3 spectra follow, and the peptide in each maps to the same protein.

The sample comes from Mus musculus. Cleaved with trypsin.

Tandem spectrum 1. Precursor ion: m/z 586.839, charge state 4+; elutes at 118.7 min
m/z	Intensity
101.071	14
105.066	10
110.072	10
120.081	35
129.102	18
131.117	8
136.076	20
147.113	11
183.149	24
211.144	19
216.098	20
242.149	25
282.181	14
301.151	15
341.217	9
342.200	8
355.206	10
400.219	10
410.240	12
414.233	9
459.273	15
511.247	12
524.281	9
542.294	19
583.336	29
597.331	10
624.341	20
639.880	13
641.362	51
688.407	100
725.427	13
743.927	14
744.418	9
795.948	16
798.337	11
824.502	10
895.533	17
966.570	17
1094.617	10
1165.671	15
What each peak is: Imm-Q at 101.071; Imm-H at 110.072; y1-H2O at 129.102; y1 at 147.113; PL-CO internal at 183.149; PL internal at 211.144; SQ internal at 216.098; b2 at 242.149; PLA internal at 282.181; VSN internal at 301.151; b3 at 341.217; y3 at 355.206; VSNV internal at 400.219; b4-H2O at 410.240; SNVL internal at 414.233; y13^3+ at 459.273; b5-H2O at 524.281; b5 at 542.294; y11^2+ at 583.336; y5 at 597.331; b6-NH3 at 624.341; y12^2+ at 639.880; b6 at 641.362; y13^2+ at 688.407; y6 at 725.427; y14-NH3^2+ at 743.927; y21^3+ at 744.418; y15^2+ at 795.948; y7 at 824.502; y8 at 895.533; y9 at 966.570; y10 at 1094.617; y11 at 1165.671
Interpretation: LQVSNVLSQPLAQAAVKLEHAK
ID confidence: confident

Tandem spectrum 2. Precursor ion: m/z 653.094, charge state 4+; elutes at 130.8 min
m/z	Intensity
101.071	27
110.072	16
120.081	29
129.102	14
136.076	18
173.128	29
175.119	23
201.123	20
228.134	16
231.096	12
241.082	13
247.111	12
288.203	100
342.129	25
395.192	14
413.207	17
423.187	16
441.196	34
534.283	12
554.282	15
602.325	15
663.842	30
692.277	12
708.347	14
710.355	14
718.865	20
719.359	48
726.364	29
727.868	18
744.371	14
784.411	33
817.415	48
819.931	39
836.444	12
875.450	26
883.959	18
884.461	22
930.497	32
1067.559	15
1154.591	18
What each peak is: Imm-Q at 101.071; Imm-H at 110.072; TV-CO internal at 173.128; y1 at 175.119; TV internal at 201.123; VQ internal at 228.134; a2 at 231.096; b2-H2O at 241.082; y2 at 288.203; b3-H2O at 342.129; b4-H2O at 441.196; y9^2+ at 534.283; b5-H2O at 554.282; y5 at 602.325; y12^2+ at 663.842; y13-H2O^2+ at 718.865; y13-NH3^2+ at 719.359; b7-H2O at 726.364; y13^2+ at 727.868; b7 at 744.371; y14^2+ at 784.411; y7 at 817.415; y15^2+ at 819.931; y16-NH3^2+ at 875.450; y16^2+ at 883.959; y16^2+ isotope at 884.461; y8 at 930.497; y9 at 1067.559; y10 at 1154.591
Interpretation: EETVLATVQALQTASHLSQQADLR
ID confidence: confident

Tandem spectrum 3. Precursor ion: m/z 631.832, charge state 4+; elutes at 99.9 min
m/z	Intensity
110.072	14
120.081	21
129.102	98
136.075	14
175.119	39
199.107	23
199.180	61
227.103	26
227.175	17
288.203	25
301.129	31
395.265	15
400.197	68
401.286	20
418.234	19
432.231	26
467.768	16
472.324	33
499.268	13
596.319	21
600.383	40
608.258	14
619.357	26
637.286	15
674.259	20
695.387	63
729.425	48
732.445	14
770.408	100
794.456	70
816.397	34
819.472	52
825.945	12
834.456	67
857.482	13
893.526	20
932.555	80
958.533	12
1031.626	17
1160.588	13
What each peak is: Imm-H at 110.072; Imm-Y at 136.075; y1 at 175.119; PE-CO internal at 199.107; PE internal at 227.103; y2 at 288.203; b2 at 301.129; VPVV internal at 395.265; b3 at 400.197; y3 at 401.286; y4 at 472.324; b5 at 596.319; y5 at 600.383; b6 at 695.387; y6 at 729.425; b7 at 794.456; y15^2+ at 816.397; y7 at 857.482; b8 at 893.526; y8 at 958.533; y10 at 1160.588
Interpretation: YHVPVVVVPEGSTSDTQEQAILR
ID confidence: confident
Probable second peptide in the scan: IIKPC(cam)NHVLSLSFPIR [z=3] - b2 at 227.175; y5 at 619.357; y6 at 732.445; y7 at 819.472; y8 at 932.555; y9 at 1031.626

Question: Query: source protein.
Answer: Dolichyl-diphosphooligosaccharide--protein glycosyltransferase subunit 2 (Rpn2, Q9DBG6).

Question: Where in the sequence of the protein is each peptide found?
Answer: EETVLATVQALQTASHLSQQADLR (155-178), YHVPVVVVPEGSTSDTQEQAILR (267-289), LQVSNVLSQPLAQAAVKLEHAK (290-311).

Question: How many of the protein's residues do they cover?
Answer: 69 of 631 residues, which is 11%.